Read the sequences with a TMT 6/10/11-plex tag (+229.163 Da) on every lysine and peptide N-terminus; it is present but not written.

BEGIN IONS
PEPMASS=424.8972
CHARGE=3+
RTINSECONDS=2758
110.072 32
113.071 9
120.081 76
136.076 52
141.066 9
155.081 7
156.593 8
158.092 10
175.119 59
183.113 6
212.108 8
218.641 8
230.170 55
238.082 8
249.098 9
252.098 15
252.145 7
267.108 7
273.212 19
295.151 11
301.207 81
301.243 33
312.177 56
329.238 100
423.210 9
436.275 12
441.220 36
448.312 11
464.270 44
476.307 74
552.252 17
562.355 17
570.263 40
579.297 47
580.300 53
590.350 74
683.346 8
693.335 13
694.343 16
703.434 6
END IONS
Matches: {"VFNLEEHR": "very strong, 99%"}
Formula: C54[13C]4H90N15[15N]O16; Calculated monoisotopic mass: 1271.6825 Da; Cleavages seen: 7 of 7; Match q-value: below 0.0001; Protein: Histidine-rich glycoprotein (hrg, A0A915VF08); Neutral mass: 1271.670 Da; Order not fixed by the main ion series: none
Peaks accounted for:
b1 329.238
imm F 120.081
b2 476.307
b3 590.350
y1 175.119
y2 312.177
cleaved tag 230.170
y4 570.263
y3 441.220
a1 301.243
imm H 110.072
y4-H2O 552.252
a3 562.355
a2 448.312
y2-NH3 295.151
y1-NH3 158.092
y3-H2O 423.210
internal EH-H2O 249.098
y5 683.346
y3-H2O 2+ 212.108
y2 2+ 156.593
internal EH 267.108
b4 703.434

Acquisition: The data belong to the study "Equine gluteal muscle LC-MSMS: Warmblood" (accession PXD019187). Sample source (organism): Equus caballus. Sample conditions: strain: Warmblood; material: gluteus medius muscle; mixed groups: myofibrillar myopathy and control horses in one TMT10 set; extract: RIPA buffer protein extract, tryptic peptides. The proteins had been digested by trypsin. For these measurements the instrument was Q Exactive HF.